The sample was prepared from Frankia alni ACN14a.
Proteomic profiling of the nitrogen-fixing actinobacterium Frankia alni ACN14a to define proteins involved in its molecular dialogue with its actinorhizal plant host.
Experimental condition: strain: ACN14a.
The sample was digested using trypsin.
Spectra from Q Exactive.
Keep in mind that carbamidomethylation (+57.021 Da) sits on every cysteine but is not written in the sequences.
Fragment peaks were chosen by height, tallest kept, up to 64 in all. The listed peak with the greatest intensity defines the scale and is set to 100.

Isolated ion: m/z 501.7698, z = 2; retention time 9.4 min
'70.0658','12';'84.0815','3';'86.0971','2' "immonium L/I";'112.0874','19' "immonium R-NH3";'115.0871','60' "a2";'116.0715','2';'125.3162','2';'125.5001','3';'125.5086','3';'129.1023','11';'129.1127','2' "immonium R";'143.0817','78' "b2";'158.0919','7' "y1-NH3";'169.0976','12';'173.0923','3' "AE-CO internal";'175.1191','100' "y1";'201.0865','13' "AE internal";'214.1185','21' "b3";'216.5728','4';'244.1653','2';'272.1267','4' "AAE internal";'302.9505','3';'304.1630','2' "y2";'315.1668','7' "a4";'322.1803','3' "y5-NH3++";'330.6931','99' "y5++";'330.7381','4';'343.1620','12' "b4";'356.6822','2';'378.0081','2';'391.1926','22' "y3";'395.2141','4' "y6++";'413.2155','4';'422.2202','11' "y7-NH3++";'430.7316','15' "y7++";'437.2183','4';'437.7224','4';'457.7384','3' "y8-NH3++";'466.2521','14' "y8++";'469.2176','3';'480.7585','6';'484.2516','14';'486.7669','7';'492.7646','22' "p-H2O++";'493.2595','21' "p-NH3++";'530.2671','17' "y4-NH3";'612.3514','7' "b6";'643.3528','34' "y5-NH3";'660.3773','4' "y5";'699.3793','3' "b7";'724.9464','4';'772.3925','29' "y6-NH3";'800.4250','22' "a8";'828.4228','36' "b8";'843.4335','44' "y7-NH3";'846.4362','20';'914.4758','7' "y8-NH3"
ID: AAAELRSER (confident, 99%)
Elemental formula: C40H71N15O15; Calculated mass: 1001.5254 Da; Precursor mass error: -0.4 ppm; Bonds covered: 7 of 8; Organism: Frankia alni; Residues whose order the peaks leave open: L5-R6